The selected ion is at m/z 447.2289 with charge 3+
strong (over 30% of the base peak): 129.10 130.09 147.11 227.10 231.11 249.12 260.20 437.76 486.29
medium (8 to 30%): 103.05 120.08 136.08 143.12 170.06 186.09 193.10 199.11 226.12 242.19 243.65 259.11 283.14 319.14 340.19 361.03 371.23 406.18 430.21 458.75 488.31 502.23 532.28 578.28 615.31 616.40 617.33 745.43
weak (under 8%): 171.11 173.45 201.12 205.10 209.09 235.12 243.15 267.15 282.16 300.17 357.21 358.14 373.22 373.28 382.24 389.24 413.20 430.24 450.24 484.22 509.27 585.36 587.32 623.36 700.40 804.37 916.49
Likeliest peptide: EFFGNKMPELK 99%
PTMs: none; Calculated mass: 1338.6642 Da; Error: +0.5 ppm; Explained intensity: 62%; Cleavages seen: 9 of 10; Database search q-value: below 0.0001; Organism: Sulfurospirillum multivorans; Neutral mass: 1338.665 Da
Annotation:
147.11 y1
260.20 y2
389.24 y3
486.29 y4
243.65 y4^2
617.33 y5
745.43 y6
373.22 y6^2
430.24 y7^2
916.49 y8
458.75 y8^2
532.28 y9^2
129.10 y1-H2O
130.09 y1-NH3
242.19 y2-H2O
371.23 y3-H2O
300.17 y5-H2O^2
450.24 y8-NH3^2
259.11 b2-H2O
406.18 b3-H2O
249.12 a2
199.11 internal PE-CO
205.10 internal FG
209.09 internal PE-H2O
227.10 internal PE
243.15 internal NK
319.14 internal FGN
340.19 internal PEL
358.14 internal MPE
120.08 Imm-F

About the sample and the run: The study's record names Sulfurospirillum multivorans and Sulfurospirillum cavolei NBRC 109482. The sample: material: cells; extract: crude extract, short SDS gel cleanup. Digestion was done with trypsin. MS instrument: Orbitrap Fusion | fragmentation: HCD.